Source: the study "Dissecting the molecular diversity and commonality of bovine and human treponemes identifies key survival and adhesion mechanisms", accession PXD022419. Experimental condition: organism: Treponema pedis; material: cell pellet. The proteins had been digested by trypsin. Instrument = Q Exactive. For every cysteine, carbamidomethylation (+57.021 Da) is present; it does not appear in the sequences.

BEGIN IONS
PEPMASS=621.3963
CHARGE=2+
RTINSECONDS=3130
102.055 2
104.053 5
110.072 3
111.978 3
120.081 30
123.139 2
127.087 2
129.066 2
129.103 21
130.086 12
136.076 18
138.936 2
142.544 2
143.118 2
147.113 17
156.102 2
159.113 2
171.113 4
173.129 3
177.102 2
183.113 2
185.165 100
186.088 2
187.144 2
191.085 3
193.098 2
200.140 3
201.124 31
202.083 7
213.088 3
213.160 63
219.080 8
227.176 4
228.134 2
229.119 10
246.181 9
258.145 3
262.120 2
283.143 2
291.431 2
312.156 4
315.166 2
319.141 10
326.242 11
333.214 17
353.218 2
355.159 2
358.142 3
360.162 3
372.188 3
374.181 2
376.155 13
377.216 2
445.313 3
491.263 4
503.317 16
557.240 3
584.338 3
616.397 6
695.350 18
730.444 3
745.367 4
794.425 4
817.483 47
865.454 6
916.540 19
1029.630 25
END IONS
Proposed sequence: VILVSNIGLSVK [very high]
Elemental formula: C57H104N14O16; Precursor error: +2.1 ppm; Order not fixed by the main ion series: V1-I2, G8-L9
Peak assignments:
y1-H2O+: 129.103
y1-NH3+: 130.086
int. IG-CO: 143.118
y1+: 147.113
int. IG: 171.113
int. LS-CO: 173.129
int. LS-H2O: 183.113
a2+: 185.165
int. NI-CO: 200.140
int. LS: 201.124
int. SN: 202.083
b2+: 213.160
int. IL: 227.176
int. NI: 228.134
y2+: 246.181
int. GLS: 258.145
int. SNI: 315.166
b3+: 326.242
y3+: 333.214
int. SNIG: 372.188
y5+: 503.317
y6+: 616.397
y7+: 730.444
y8+: 817.483
y9+: 916.540
y10+: 1029.630
Probable second peptide in the scan: DLM[Oxidation]AVGFNMVK/2 at m/z 620.81, with b2+ 229.119, b3+ 376.155, y4+ 491.263, y6+ 695.350, y7+ 794.425, y8+ 865.454